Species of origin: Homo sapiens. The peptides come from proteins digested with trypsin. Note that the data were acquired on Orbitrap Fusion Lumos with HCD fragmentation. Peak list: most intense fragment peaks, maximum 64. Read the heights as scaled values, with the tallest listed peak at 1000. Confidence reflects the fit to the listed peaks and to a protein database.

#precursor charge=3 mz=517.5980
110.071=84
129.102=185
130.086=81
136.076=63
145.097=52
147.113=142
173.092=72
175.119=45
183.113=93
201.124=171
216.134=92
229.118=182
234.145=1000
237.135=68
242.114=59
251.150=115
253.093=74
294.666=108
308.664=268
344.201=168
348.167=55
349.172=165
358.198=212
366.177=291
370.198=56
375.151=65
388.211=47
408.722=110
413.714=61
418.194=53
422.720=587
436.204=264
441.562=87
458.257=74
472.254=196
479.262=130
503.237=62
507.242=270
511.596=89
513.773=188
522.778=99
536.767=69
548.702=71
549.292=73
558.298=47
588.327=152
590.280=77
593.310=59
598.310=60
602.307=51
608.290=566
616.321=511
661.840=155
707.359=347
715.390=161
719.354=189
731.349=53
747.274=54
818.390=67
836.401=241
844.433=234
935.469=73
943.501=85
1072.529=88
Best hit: LDHLHVEVTASN(deam)SK
Confidence in the match: 99%
PTMs: deamidation on N12
Molecular formula: C66H107N19O24
Matched intensity: 90%
Bond coverage: 13 of 13
Order taken from the database: none
Fragment assignments: imm H 110.071; y1-H2O 129.102; y1-NH3 130.086; internal TA-CO 145.097; y1 147.113; internal TA 173.092; a2 201.124; y2-H2O 216.134; b2 229.118; y2 234.145; internal HV 237.135; internal HL 251.150; internal DH 253.093; b5^2 308.664; b3-H2O 348.167; y3 349.172; b6^2 358.198; b3 366.177; internal TASN(deam) 375.151; internal HLH 388.211; b7-H2O^2 413.714; y4-H2O 418.194; b7^2 422.720; y4 436.204; y12^3 441.562; b8^2 472.254; b4 479.262; internal DHLH 503.237; y5 507.242; precursor-H2O^3 511.596; b9-H2O^2 513.773; b9^2 522.778; y10^2 536.767; b10-H2O^2 549.292; b10^2 558.298; a5 588.327; y6-H2O 590.280; y11^2 593.310; b5-H2O 598.310; y6 608.290; b5 616.321; y12^2 661.840; y7 707.359; b6 715.390; y13^2 719.354; y8-H2O 818.390; y8 836.401; b7 844.433; y9 935.469; b8 943.501; y10 1072.529